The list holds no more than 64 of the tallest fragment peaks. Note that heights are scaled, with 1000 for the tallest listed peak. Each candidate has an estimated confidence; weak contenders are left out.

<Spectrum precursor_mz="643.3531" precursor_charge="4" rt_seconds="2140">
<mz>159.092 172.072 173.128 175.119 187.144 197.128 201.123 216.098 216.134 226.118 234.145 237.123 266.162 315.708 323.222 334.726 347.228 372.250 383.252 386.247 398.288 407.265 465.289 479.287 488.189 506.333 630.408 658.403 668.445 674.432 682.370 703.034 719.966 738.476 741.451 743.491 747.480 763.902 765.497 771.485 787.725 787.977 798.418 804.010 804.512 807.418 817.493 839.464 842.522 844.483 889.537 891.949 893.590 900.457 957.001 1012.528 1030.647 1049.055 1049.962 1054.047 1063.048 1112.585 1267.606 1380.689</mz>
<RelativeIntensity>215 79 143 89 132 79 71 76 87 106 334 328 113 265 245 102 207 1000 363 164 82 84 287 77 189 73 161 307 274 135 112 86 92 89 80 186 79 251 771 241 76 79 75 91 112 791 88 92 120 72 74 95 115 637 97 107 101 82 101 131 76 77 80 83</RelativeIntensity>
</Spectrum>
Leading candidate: LRKPYIWSYSRLNMTNTVLSK [almost certain, 99%]
Modifications: none
Formula: C117H188N32O31S
Calculated mass: 2569.3839 Da
Explained intensity: 41%
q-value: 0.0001
Protein match: Bifunctional glutamate/proline--tRNA ligase (GluProRS, P28668)
Location: 421-441
Species: Drosophila melanogaster
Neutral mass: 2569.383 Da
Order not fixed by the main ion series: L1-K3, P4-Y5, S10-N13, M14-N16, S20-K21
Explained peaks:
- 159.092: immonium W
- 216.134: y2-H2O
- 234.145: y2
- 347.228: y3
- 386.247: b6²⁺
- 398.288: b3
- 479.287: b7²⁺
- 630.408: a5
- 658.403: b5
- 682.370: y12²⁺
- 743.491: a6
- 763.902: y13²⁺
- 771.485: b6
- 798.418: y14-H2O²⁺
- 807.418: y14²⁺
- 839.464: b13²⁺
- 891.949: y15-NH3²⁺
- 900.457: y15²⁺
- 957.001: y16²⁺
- 1012.528: b16²⁺
- 1054.047: b17-H2O²⁺
- 1063.048: b17²⁺
- 1112.585: b18²⁺

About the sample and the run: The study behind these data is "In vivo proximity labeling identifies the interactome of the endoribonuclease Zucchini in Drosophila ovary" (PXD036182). The sample derives from Drosophila melanogaster. Sample conditions: material: ovary; genotype: transgenic Zucchini-TurboID; treatment: bait: Zucchini-TurboID; extract: streptavidin-enriched biotinylated peptides. Digestion: trypsin. Fragmentation: HCD; instrument: Orbitrap Eclipse.